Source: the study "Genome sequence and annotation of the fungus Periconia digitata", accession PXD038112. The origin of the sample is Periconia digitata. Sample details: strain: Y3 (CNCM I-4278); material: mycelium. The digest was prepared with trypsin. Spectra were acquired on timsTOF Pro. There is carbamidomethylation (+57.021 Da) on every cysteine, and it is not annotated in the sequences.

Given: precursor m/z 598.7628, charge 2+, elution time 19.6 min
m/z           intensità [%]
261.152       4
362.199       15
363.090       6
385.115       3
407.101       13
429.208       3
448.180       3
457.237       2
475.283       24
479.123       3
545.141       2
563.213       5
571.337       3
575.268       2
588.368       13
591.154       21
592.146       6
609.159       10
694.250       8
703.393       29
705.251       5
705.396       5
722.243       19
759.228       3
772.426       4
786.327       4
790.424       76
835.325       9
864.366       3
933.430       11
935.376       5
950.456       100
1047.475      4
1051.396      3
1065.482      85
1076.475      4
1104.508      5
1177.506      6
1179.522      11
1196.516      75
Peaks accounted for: y2 261.152; y3 362.199; y4 475.283; y5 588.368; y6 703.393; y7 790.424; y8 950.456; y9 1065.482; b3 407.101; b5 609.159; b6 722.243; b7 835.325; y5-NH3 571.337; y8-NH3 933.430; y9-H2O 1047.475; b5-H2O 591.154; a6 694.250; precursor 1196.516
Proposed sequence: MDCSDILTNK, very high
Modified residues: only the fixed ones
Formula: C47H81N13O19S2
Calculated monoisotopic mass: 1195.5213 Da
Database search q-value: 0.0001
Source protein: Autophagy-related protein 27 (PDIGIT_LOCUS9340, A0A9W4XSS7)
Position in protein: 29-38
Protein's organism: Periconia digitata